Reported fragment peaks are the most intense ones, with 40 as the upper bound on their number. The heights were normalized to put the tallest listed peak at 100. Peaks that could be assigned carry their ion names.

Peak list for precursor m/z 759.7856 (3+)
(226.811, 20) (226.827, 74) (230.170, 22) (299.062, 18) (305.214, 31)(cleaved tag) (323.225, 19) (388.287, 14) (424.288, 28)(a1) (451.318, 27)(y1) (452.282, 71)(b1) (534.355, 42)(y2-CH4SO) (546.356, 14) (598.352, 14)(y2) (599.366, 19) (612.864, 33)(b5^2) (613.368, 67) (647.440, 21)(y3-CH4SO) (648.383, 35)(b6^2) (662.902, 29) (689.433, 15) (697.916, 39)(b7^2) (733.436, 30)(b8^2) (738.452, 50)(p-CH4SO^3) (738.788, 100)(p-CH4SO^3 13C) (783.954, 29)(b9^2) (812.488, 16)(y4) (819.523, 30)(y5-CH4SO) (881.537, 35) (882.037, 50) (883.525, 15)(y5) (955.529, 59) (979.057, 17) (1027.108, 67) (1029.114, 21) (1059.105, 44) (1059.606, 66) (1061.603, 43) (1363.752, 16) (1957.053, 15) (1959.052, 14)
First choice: [TMTpro]-FPNK[TMTpro]EAVATIM[Oxidation]K[TMTpro]
Certainty: 0.99
Modifications: a TMTpro tag on the N-terminus, a TMTpro tag on K4, oxidation on M11 and a TMTpro tag on K12
Calculated monoisotopic mass: 2276.3384 Da
Share of listed intensity explained: 45%
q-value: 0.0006
Taxon: Bdellovibrio bacteriovorus
Neutral mass: 2276.335 Da
Order taken from the database: P2-E5

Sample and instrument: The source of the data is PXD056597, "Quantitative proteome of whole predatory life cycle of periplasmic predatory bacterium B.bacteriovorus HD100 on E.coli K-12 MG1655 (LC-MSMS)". The sample under study is from Bdellovibrio bacteriovorus HD100. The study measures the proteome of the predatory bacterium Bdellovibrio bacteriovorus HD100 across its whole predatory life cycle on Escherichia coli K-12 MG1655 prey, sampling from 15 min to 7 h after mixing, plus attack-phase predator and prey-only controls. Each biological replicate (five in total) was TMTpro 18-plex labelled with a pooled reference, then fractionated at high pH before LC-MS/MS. Recorded for this sample: strain: HD100 and K-12 MG1655; material: cell pellet; genotype: wild type; medium: Ca/HEPES buffer. Digest: trypsin. The instrument used was Orbitrap Fusion Lumos.